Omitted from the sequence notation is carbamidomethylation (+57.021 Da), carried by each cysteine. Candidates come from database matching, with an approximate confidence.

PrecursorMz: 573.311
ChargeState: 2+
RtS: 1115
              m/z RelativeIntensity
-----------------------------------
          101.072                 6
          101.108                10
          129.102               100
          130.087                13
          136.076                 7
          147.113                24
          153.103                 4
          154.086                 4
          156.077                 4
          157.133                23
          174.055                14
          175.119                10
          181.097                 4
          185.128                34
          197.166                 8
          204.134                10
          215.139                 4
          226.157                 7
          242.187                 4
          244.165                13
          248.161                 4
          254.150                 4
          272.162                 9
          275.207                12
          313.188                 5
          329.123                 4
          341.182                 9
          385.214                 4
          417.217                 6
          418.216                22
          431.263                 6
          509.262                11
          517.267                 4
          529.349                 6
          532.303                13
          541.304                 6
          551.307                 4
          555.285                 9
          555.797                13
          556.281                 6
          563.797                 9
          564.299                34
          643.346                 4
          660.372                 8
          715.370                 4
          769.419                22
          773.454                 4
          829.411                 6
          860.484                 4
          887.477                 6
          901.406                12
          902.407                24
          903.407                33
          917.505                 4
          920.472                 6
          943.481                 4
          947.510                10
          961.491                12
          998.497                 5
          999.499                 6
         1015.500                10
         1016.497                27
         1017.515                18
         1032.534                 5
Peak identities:
- y1, 147.113
- y2, 204.134
- y4, 431.263
- y8^2, 417.217
- y9, 920.472
- y10, 1017.515
- y10^2, 509.262
- b2, 226.157
- b3, 313.188
- b7, 715.370
- b8, 829.411
- b10, 999.499
- y1-H2O, 129.102
- y1-NH3, 130.087
- a1, 101.108
- prec-H2O^2, 564.299
Best candidate: KPSSVTDNIGK
Assignment confidence: high, 99%
Modifications: none | Molecular formula: C48H84N14O18 | Bonds covered: 7 of 10 | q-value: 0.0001 | Protein match: BCNT-C domain-containing protein (AXG93_230s1040, A0A176WNE8) | Organism: Marchantia polymorpha | Order not fixed by the main ion series: S4-D7

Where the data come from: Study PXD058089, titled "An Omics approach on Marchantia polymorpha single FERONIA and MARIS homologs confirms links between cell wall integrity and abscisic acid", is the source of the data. Species: Marchantia polymorpha. Experimental condition: run type: fraction series; material: thallus with rhizoids; pooled conditions: Tak-1, Tak-2, Mpfer-1, Mpmri-1; extract: strong cation exchange fractionation; fraction: SCX fraction 7. Proteolytic enzyme: trypsin. The instrument in this experiment was Q Exactive Plus; ions were fragmented by HCD.